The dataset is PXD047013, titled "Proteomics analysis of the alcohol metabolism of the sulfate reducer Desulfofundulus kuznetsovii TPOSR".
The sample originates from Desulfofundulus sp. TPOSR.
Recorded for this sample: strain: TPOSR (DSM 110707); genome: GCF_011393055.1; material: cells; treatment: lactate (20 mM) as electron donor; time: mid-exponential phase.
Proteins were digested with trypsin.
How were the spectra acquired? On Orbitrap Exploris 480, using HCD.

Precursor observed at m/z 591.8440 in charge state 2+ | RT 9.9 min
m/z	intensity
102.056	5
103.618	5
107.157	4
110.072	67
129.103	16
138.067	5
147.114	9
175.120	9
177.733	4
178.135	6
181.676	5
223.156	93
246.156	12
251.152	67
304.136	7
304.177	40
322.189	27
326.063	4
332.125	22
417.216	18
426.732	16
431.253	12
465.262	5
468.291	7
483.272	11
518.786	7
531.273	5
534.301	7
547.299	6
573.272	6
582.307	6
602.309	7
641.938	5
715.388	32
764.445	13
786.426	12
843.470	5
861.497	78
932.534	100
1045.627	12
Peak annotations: y1 147.114, y4 468.291, y7 764.445, y8 861.497, y8^2+ 431.253, y9 932.534, y10 1045.627, b2 251.152, b3 322.189, b7 715.388, b8^2+ 426.732, b9^2+ 483.272, b10^2+ 518.786, y1-H2O 129.103, b3-H2O 304.177, a2 223.156, internal-PPAQH 531.273, internal-PAQHL 547.299, immonium H 110.072
Call: HIAPPAQHLAK
Confidence: almost certain
PTMs: none
Error: +5.5 ppm
Bond coverage: 8 of 10
From protein: 2Fe-2S iron-sulfur cluster binding domain-containing protein (SAMN02745219_03088, A0A1M6L940)
Residues: 181-191
Neutral mass: 1181.673 Da
Residues whose order the peaks leave open: P5-Q7